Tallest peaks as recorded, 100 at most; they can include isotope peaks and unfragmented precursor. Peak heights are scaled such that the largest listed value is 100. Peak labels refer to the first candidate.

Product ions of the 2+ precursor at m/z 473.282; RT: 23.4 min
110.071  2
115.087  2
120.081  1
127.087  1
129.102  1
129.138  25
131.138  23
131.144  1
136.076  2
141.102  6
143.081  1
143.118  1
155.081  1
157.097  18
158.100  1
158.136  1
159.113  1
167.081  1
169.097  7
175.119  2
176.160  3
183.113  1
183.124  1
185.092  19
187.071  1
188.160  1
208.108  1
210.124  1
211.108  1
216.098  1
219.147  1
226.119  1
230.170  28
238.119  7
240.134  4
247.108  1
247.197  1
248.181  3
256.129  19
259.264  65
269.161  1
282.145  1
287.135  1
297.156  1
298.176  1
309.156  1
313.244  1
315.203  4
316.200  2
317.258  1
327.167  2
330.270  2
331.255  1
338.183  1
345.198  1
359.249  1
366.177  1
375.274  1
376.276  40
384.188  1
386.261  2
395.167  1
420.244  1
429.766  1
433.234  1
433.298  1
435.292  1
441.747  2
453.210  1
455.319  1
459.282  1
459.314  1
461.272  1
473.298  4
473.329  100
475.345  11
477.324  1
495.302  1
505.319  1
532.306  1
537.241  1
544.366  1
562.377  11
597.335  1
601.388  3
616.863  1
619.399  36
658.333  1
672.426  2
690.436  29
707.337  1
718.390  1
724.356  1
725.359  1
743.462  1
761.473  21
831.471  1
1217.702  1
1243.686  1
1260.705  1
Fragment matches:
376.28 → y1
475.35 → y2
562.38 → y3
619.40 → y4
690.44 → y5
761.47 → y6
429.77 → y7 2+
185.09 → b2
256.13 → b3
327.17 → b4
384.19 → b5
359.25 → y1-NH3
544.37 → y3-H2O
601.39 → y4-H2O
672.43 → y5-H2O
743.46 → y6-H2O
167.08 → b2-H2O
238.12 → b3-H2O
309.16 → b4-H2O
366.18 → b5-H2O
453.21 → b6-H2O
157.10 → a2
115.09 → AA-CO internal
141.10 → PA-CO internal
143.08 → AA internal
169.10 → PA internal
216.10 → AGS internal
240.13 → PAA internal
287.14 → AAGS internal
297.16 → PAAG internal
230.17 → whole tag
129.14 → reporter
131.14 → reporter
131.14 → reporter
158.10 → a2 13C
Call: SPAAGSVK[+229.1629] (prob. 99%)
Modified residues: a TMT 6/10/11-plex tag on K8
Molecular formula: C38[13C]4H73N10[15N]O13
Theoretical neutral mass: 944.5494 Da
Intensity explained: 59%
Cleavages seen: 7 of 7
From protein: SpoIVD-associated factor A (safA, O32062)
Order not fixed by the main ion series: none

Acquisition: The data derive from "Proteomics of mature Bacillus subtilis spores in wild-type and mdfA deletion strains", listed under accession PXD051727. The sample originates from Bacillus subtilis PY79. Recorded for this sample: strain: PY79; material: mature spores; extract: high pH reversed-phase peptide fraction; fraction: 2. The protease used was trypsin. The instrument used was Orbitrap Fusion.